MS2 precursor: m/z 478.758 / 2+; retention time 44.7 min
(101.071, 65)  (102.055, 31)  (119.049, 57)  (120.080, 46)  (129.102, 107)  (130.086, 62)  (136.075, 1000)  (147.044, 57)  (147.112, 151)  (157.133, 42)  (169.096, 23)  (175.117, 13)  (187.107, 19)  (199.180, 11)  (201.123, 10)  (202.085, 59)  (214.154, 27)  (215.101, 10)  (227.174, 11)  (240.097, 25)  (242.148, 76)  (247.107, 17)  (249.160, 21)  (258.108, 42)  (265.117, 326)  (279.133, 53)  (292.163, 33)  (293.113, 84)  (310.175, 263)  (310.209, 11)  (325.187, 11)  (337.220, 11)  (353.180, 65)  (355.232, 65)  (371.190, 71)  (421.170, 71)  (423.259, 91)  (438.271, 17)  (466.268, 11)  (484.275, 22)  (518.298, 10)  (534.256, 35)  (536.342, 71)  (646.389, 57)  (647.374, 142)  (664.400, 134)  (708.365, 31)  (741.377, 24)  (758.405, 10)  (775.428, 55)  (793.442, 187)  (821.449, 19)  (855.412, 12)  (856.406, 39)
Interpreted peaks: imm(Q) at 101.071 | imm(E) at 102.055 | y1-H2O at 129.102 | y1-NH3 at 130.086 | imm(Y) at 136.075 | y1 at 147.112 | int LI-CO at 199.180 | int QL-CO at 214.154 | int LI at 227.174 | int EQ-H2O at 240.097 | int QL at 242.148 | int EQ at 258.108 | a2 at 265.117 | y2-H2O at 292.163 | b2 at 293.113 | y2 at 310.175 | int EQL-H2O at 353.180 | int QLI at 355.232 | int EQL at 371.190 | b3 at 421.170 | y3 at 423.259 | int EQLI at 484.275 | int QLIY at 518.298 | b4 at 534.256 | y4 at 536.342 | y5-NH3 at 647.374 | y5 at 664.400 | y6-H2O at 775.428 | y6 at 793.442
Possible identities: {"YEQLIYK": "99%"}
Modified residues: none
Elemental formula: C46H69N9O13
Protein match: Iron-containing alcohol dehydrogenase family protein RfbM (VC_0250, Q9KVA0)
Species: Vibrio cholerae
Observed mass: 955.501 Da
Order not shown by the fragments: none

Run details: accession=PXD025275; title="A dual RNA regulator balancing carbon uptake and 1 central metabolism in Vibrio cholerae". Sample species: Vibrio cholerae O1 biovar El Tor str. N16961. Co-immunoprecipitation proteomics to identify proteins binding the small protein VcdP in Vibrio cholerae. Wild-type cells carrying an empty vector control or a SPA-tagged VcdP over-expression plasmid were pulled down with anti-FLAG antibody, in three replicates each. Protease for the digest: trypsin. The instrument in this experiment was Q Exactive Plus; ions were fragmented by HCD.